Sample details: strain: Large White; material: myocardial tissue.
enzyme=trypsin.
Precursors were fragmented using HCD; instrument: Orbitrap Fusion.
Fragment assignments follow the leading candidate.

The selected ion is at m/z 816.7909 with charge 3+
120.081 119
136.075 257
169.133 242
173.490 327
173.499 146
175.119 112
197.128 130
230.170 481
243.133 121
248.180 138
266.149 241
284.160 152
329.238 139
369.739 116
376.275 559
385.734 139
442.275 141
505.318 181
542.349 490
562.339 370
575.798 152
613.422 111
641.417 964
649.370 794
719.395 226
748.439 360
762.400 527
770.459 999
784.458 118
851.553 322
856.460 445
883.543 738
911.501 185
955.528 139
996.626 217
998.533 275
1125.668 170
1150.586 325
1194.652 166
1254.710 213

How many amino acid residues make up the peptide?
Its length is 18 residues.

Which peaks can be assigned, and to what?
y1 376.275
y2 505.318
y3 562.339
y4 649.370
y5 748.439
y6 911.501
y7 998.533
y9 1194.652
b1 329.238
b3 542.349
b4 641.417
b5 770.459
b6 883.543
b7 996.626
b8 1125.668
b9 1254.710
a4 613.422
PV-CO internal 169.133
PV internal 197.128
EI internal 243.133
PVS-H2O internal 266.149
PVS internal 284.160
immonium Y 136.075
intact tag 230.170

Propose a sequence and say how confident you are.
{"[TMT6plex]-VVNVEIIEEPVSYVSGEK[TMT6plex]": "high, 99%"}

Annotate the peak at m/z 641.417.
The peak at m/z 641.417 is b4: the first 4 residues (VVNV), charge 1+.

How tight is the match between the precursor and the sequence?
The calculated m/z comes out at 816.7928, for an error of -2.3 ppm.

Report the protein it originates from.
IF rod domain-containing protein (A0A8D1IC22), residues 733 to 750 (other genes whose proteins hold it: 8).